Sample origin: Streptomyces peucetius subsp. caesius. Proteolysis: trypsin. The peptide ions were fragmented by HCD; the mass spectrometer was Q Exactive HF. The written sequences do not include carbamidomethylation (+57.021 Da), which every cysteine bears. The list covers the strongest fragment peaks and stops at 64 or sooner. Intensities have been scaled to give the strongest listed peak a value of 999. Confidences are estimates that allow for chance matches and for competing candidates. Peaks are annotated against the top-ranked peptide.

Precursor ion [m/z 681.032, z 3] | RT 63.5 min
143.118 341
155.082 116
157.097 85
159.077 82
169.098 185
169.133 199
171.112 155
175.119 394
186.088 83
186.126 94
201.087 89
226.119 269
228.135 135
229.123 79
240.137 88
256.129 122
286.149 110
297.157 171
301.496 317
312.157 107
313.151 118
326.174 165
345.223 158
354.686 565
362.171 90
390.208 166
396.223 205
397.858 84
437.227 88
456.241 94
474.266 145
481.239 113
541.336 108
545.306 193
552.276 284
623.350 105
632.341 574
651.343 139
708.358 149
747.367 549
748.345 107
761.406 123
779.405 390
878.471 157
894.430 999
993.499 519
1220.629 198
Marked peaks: 175.119 -> y(1) +R, 345.223 -> y(3) +AV, 474.266 -> y(4) +E, 545.306 -> y(5) +A, 632.341 -> y(6) +S, 747.367 -> y(7) +D, 894.430 -> y(8) +F, 993.499 -> y(9) +V, 1220.629 -> y(12) +GAV, 171.112 -> b(2) +GI, 651.343 -> b(8), 878.471 -> b(11) +AVG, 229.123 -> y(4)-NH3++, 143.118 -> a(2), 623.350 -> a(8), 155.082 -> int(PG), 157.097 -> int(VG), 159.077 -> int(AS), 169.098 -> int(PA), 201.087 -> int(AE), 226.119 -> int(PGA), 228.135 -> int(AVG), 256.129 -> int(PAS), 297.157 -> int(PGAA), 313.151 -> int(ASPG), 362.171 -> int(VFD), 396.223 -> int(PGAAV), 481.239 -> int(PASPGA)
Best hit: GIPASPGAAVGAVVFDSAEAVR (confidence 99%)
Modifications: none
Formula: C90H145N25O29
Share of listed intensity explained: 66%
Backbone bonds with an ion: 12 of 21
Neutral mass: 2040.074 Da
Residues the ladder does not order: G1-I2, P3-A8, A9-V10, A12-V13, A20-V21